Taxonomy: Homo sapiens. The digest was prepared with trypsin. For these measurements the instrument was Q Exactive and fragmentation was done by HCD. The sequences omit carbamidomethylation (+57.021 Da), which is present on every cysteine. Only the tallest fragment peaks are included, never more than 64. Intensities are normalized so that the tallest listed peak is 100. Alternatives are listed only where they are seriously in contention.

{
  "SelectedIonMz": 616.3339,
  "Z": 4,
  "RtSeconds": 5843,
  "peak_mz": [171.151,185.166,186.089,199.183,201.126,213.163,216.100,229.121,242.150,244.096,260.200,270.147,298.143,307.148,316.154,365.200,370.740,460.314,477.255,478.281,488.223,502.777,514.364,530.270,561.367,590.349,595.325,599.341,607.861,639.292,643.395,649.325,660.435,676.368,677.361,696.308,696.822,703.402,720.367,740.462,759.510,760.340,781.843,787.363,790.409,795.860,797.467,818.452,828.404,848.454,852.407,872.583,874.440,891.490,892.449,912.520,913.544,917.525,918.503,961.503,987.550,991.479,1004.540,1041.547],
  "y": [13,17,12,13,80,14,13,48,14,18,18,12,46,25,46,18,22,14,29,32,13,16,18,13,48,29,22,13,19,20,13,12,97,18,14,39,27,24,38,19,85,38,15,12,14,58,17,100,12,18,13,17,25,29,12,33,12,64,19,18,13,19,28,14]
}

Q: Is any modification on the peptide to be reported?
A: None to report.

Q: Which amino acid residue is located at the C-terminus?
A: K = lysine.

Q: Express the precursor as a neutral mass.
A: Multiplying (m/z − 1.00728) by 4 gives a neutral mass of 2461.306 Da.

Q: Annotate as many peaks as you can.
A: y6+ at 660.435, y7+ at 759.510, b15++ at 795.860, y5+ at 561.367, b12++ at 696.308, b14++ at 760.340, b11++ at 639.292, b2+ at 244.096, y2+ at 260.200, y8+ at 872.583, internal-GAI at 242.150, y4+ at 460.314, b13+++ at 488.223, b16++ at 852.407, a2+ at 216.100

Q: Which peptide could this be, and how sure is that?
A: NEDDKPHNPMVNAGAIVVTSLIK [very strong]

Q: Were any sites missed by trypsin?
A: No missed cleavages.